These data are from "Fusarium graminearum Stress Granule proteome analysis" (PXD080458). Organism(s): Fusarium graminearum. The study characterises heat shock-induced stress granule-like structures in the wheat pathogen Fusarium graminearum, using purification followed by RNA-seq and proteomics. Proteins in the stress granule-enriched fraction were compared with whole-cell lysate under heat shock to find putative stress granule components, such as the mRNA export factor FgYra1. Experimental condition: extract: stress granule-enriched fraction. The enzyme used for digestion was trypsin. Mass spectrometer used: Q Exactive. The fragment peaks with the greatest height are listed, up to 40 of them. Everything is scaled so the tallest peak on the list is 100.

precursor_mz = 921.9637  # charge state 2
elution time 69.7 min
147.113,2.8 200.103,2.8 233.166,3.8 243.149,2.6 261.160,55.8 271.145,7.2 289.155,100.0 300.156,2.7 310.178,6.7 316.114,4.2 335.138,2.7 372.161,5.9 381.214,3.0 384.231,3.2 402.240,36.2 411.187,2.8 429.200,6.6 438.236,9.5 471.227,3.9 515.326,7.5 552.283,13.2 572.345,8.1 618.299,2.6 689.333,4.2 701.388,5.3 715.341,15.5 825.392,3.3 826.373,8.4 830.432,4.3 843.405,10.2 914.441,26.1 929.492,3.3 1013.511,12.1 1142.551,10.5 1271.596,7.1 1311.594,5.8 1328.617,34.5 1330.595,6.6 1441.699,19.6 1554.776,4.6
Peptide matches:
1) [+42.0106]-VFILGEEVAQYNGAYK 0.85
2) none of these 0.15
Elemental formula: C86H127N19O26; Calculated monoisotopic mass: 1841.9200 Da; Error: -3.9 ppm; Explained intensity: 92%; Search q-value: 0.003; Measured neutral mass: 1841.913 Da
Labelled peaks:
m/z 147.113: y1
m/z 200.103: internal AQ
m/z 261.160: a2
m/z 271.145: b2-H2O
m/z 289.155: b2
m/z 300.156: internal LGE
m/z 310.178: y2
m/z 316.114: internal GEE
m/z 335.138: internal YNG
m/z 381.214: y3
m/z 384.231: b3-H2O
m/z 402.240: b3
m/z 429.200: internal LGEE
m/z 438.236: y4
m/z 515.326: b4
m/z 552.283: y5
m/z 572.345: b5
m/z 701.388: b6
m/z 715.341: y6
m/z 826.373: y7-NH3
m/z 830.432: b7
m/z 843.405: y7
m/z 914.441: y8
m/z 1013.511: y9
m/z 1142.551: y10
m/z 1271.596: y11
m/z 1311.594: y12-NH3
m/z 1328.617: y12
m/z 1441.699: y13
m/z 1554.776: y14